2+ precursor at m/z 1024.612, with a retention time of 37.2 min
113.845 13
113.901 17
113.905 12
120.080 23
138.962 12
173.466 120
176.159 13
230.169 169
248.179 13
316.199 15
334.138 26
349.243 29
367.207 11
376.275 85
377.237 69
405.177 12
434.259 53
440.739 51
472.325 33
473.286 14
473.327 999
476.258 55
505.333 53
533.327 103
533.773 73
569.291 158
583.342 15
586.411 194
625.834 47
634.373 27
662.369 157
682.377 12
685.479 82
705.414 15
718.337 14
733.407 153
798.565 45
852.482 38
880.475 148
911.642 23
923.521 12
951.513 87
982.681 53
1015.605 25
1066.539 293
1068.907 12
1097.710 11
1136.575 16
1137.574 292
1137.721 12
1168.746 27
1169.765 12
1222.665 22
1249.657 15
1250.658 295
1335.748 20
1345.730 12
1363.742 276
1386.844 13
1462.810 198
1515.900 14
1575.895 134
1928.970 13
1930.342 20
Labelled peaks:
ion	m/z
y1	376.275
y2	473.327
y3	586.411
y4	685.479
y5	798.565
y6	911.642
y7	982.681
y8	1097.710
y9	1168.746
y11	1386.844
y12	1515.900
b1	377.237
b2	434.259
b3	533.327
b4	662.369
b5	733.407
b6	880.475
b7	951.513
b8	1066.539
b9	1137.574
b10	1250.658
b11	1363.742
b12	1462.810
b13	1575.895
b11-H2O	1345.730
a1	349.243
a3	505.333
a4	634.373
a5	705.414
a6	852.482
a7	923.521
a10	1222.665
a11	1335.748
parent-H2O++	1015.605
int(FAD)	334.138
int(AFAD)	405.177
imm(F)	120.080
whole tag	230.169
Interpretation: (+229.16)-FGVEAFADALLVIPK(+229.16), probability 0.99
Elemental formula: C93[13C]8H160N18[15N]2O24; Monoisotopic mass: 2047.2123 Da; Share of listed intensity explained: 84%; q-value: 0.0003; From protein: T-complex protein 1 subunit zeta (CTHT_0019120, G0S2Z9); Taxon: Chaetomium thermophilum; Stretches of unproven order: none

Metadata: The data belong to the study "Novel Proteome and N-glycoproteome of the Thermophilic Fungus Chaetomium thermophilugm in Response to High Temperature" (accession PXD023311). This one is from Thermochaetoides thermophila. Conditions of this sample: strain: CGMCC 3.17990; material: mycelium; medium: CCM medium; time: 3 days growth; temperature: 30, 50 and 55 °C mixed in one TMT set; fraction: 1. Digestion: trypsin. Run on Q Exactive Plus, fragmented with HCD.